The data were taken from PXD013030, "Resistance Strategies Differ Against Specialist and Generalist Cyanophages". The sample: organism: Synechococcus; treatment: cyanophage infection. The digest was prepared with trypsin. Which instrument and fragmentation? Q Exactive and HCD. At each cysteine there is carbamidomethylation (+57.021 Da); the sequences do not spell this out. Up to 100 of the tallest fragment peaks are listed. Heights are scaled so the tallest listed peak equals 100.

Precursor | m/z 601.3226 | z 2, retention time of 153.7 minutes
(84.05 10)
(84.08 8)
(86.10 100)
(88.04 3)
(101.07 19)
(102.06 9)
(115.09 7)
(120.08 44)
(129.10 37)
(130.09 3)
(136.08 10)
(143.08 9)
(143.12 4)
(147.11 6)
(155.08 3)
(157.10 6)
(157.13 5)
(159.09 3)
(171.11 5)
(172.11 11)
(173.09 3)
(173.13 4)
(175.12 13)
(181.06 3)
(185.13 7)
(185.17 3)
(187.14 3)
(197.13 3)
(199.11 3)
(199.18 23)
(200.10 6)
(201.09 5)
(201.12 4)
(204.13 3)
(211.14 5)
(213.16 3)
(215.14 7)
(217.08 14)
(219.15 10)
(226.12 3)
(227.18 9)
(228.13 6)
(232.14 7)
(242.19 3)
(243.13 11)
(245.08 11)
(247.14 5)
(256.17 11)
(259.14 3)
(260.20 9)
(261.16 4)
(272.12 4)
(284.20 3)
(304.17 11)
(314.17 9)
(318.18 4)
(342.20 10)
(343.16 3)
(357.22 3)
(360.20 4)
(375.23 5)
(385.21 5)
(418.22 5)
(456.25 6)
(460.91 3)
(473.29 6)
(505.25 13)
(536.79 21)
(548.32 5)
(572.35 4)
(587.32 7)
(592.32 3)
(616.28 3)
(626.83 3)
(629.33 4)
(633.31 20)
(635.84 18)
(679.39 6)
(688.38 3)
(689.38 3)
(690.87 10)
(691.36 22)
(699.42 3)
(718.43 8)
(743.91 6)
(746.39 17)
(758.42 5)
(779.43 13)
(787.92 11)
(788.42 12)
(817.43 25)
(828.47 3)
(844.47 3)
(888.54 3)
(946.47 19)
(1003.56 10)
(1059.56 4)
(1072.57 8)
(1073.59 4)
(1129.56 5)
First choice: AALEALQSWGR (prob. 99%)
Formula: C53H84N16O16 | Theoretical neutral mass: 1200.6251 Da | Error: +4.6 ppm | Explained intensity: 36% | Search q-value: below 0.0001 | Precursor neutral mass: 1200.631 Da
Peak labels: y1 +R 175.12, y2 +G 232.14, y3 +W 418.22, y4 +S 505.25, y5 +Q 633.31, y6 +L 746.39, y7 +A 817.43, y8 +E 946.47, y9 +L 1059.56, b2 +AA 143.08, b3 +L 256.17, b4 +E 385.21, b5 +A 456.25, y5-NH3 616.28, a2 115.09, a4 357.22, prec-H2O++ 592.32, int(ALE) 314.17, Imm-E-H2O 84.05, Imm-L/I 86.10, Imm-Q 101.07, Imm-E 102.06, Imm-W 159.09